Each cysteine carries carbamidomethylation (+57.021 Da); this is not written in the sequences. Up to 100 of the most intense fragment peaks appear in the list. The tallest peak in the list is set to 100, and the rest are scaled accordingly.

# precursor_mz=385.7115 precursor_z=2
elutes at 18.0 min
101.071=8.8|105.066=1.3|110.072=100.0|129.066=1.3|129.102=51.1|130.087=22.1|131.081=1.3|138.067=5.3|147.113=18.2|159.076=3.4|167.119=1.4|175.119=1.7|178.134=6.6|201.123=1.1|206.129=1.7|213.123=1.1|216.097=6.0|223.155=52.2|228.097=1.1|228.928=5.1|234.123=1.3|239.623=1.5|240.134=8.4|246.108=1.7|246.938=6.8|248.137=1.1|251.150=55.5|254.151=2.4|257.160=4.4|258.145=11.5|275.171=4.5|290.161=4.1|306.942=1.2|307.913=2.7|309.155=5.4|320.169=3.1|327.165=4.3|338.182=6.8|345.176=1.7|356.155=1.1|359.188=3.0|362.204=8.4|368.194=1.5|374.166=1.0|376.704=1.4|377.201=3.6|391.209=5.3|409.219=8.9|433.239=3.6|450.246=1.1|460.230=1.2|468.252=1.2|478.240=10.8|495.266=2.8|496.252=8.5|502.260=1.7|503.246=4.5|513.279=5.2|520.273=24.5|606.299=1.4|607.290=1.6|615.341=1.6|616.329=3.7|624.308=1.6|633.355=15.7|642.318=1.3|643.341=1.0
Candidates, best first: {"HLSASQK": 0.99}
Elemental formula: C32H55N11O11 | Precursor error: +0.3 ppm | Matched intensity: 85% | Bond coverage: 6 of 6 | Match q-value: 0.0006
Annotated peaks:
y1	147.113
y2	275.171
y3	362.204
y4	433.239
y5	520.273
y6	633.355
b2	251.150
b3	338.182
b4	409.219
b5	496.252
b6	624.308
y1-18	129.102
y1-17	130.087
y2-18	257.160
y2-17	258.145
y3-17	345.176
y5-18	502.260
y5-17	503.246
y6-18	615.341
y6-17	616.329
b3-18	320.169
b4-18	391.209
b5-18	478.240
b5-18^2+	239.623
b6-18	606.299
a2	223.155
precursor-18^2+	376.704
precursor-17^2+	377.201
internal SA-28	131.081
internal SA	159.076
internal LS	201.123
internal SQ	216.097
internal SAS-18	228.097
internal SAS	246.108
internal SASQ	374.166
imm Q	101.071
imm H	110.072

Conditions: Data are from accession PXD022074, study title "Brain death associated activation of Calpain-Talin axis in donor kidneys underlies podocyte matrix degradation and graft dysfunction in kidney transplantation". The sample under study is from Homo sapiens. Protein digestion was performed with trypsin. Mass spectrometer: Q Exactive HF.